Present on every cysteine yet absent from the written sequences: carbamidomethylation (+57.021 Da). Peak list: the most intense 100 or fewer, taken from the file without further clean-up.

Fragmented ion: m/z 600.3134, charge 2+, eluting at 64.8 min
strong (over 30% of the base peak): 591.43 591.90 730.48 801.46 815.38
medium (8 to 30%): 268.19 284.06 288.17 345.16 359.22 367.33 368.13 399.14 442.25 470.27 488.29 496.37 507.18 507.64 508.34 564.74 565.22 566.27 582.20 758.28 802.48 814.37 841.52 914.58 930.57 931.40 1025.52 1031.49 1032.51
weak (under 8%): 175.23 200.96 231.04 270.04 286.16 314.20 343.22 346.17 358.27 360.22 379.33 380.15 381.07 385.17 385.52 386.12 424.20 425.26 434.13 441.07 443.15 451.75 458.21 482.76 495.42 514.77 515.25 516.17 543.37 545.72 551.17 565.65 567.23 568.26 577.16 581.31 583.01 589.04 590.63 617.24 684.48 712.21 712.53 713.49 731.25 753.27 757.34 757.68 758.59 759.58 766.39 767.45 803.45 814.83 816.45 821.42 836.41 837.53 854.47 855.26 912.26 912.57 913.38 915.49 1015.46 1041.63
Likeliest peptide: APTEAELEAIR, high
PTMs: none | Molecular formula: C51H86N14O19 | Matched intensity: 42% | Protein match: Ubiquitin carboxyl-terminal hydrolase (AB1Y20_001974, A0AB34J9S7) | Residues: 2-12 | Protein's organism: Prymnesium parvum | Neutral mass: 1198.612 Da
Fragment assignments: 175.23 [y1] | 288.17 [y2] | 359.22 [y3] | 488.29 [y4] | 730.48 [y6] | 801.46 [y7] | 930.57 [y8] | 1031.49 [y9] | 564.74 [y10++] | 399.14 [b4] | 470.27 [b5] | 841.52 [b8] | 1025.52 [b10] | 581.31 [b6-H2O] | 442.25 [a5] | 591.43 [precursor-H2O++] | 360.22 [y3 isotope] | 802.48 [y7 isotope] | 931.40 [y8 isotope] | 1032.51 [y9 isotope]

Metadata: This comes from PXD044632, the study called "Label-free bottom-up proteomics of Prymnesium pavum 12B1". The sample originates from Prymnesium parvum. The proteins underwent trypsin digestion. These are CID spectra acquired on Orbitrap Fusion. Fragment masses are of low resolution, good to about 0.5 m/z.